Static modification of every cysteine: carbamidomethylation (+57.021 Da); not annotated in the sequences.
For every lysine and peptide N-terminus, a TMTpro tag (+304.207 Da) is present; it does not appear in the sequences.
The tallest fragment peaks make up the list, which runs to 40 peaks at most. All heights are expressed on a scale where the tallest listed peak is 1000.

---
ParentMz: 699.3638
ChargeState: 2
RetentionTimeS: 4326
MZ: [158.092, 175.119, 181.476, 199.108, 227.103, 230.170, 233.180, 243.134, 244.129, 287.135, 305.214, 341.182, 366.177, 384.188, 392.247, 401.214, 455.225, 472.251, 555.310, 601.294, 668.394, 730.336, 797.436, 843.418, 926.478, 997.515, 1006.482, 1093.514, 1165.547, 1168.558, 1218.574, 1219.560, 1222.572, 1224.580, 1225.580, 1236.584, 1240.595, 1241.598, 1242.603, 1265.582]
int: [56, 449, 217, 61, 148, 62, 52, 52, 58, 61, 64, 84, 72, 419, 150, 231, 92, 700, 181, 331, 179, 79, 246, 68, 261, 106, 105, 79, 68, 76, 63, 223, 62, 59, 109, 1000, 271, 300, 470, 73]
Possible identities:
#1 SYLEEAPER (0.99)
Modifications: only the fixed ones; Elemental formula: C55[13C]7H97N13[15N]2O21; Mass error: -2.0 ppm; Share of listed intensity explained: 54%; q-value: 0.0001; Protein: Rho guanine nucleotide exchange factor 12 (Arhgef12, Q8R4H2); Order not fixed by the main ion series: P7-E8
Assigned peaks: {"y1-NH3": 158.092, "y1": 175.119, "int PE-CO": 199.108, "int PE": 227.103, "int LE": 243.134, "y2-NH3": 287.135, "cleaved tag": 305.214, "y3-NH3": 384.188, "b1": 392.247, "y3": 401.214, "y4-NH3": 455.225, "y4": 472.251, "b2": 555.310, "y5": 601.294, "b3": 668.394, "y6": 730.336, "b4": 797.436, "y7": 843.418, "b5": 926.478, "b6": 997.515, "y8": 1006.482}

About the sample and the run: The study covers Homo sapiens and Mus musculus. Experimental condition: run type: fraction series; material: hippocampus; tmt channels: wild type and Crbn knockout mice (4 each); fraction: 7. Peptides were produced with trypsin as the protease. Precursors were fragmented using HCD; instrument: Orbitrap Eclipse.